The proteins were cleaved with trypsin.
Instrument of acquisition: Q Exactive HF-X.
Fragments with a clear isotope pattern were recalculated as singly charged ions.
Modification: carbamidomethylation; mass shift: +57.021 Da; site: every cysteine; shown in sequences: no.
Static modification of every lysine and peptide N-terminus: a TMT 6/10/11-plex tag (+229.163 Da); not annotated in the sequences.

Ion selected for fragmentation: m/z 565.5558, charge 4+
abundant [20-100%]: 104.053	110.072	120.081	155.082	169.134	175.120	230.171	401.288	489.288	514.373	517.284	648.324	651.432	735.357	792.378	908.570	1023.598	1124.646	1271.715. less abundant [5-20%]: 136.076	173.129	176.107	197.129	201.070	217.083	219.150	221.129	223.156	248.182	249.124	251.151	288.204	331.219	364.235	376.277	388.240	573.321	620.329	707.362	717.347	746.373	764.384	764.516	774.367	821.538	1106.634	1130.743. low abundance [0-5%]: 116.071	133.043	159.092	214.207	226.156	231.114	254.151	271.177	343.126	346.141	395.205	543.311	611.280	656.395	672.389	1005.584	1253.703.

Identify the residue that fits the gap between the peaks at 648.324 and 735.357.
The separation is 87.033, consistent with serine (S) at residue mass 87.032.

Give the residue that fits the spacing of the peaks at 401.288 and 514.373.
Peak-to-peak difference 113.085; matches leucine or isoleucine (L/I), residue mass 113.084.

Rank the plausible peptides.
TGEMSGPVFTDSGIHIILR
Reliability: high

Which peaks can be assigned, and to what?
- 175.120: y1
- 288.204: y2
- 401.288: y3
- 514.373: y4
- 651.432: y5
- 764.516: y6
- 821.538: y7
- 908.570: y8
- 1023.598: y9
- 1124.646: y10
- 1271.715: y11
- 331.219: b1
- 388.240: b2
- 517.284: b3
- 648.324: b4
- 735.357: b5
- 792.378: b6
- 271.177: y2-NH3
- 1005.584: y9-H2O
- 1106.634: y10-H2O
- 1253.703: y11-H2O
- 717.347: b5-H2O
- 774.367: b6-H2O
- 489.288: a3
- 620.329: a4
- 707.362: a5
- 764.384: a6
- 155.082: internal-GP
- 169.134: internal-PV-CO
- 197.129: internal-PV
- 217.083: internal-TD
- 221.129: internal-FT-CO
- 223.156: internal-IH-CO
- 231.114: internal-FT-H2O
- 249.124: internal-FT
- 251.151: internal-IH
- 254.151: internal-GPV
- 364.235: internal-IHI
- 395.205: internal-SGIH
- 104.053: immonium M
- 110.072: immonium H
- 120.081: immonium F
- 230.171: intact tag

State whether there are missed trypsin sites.
Count: 0.

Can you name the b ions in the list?
b1, b2, b3, b4, b5 and b6.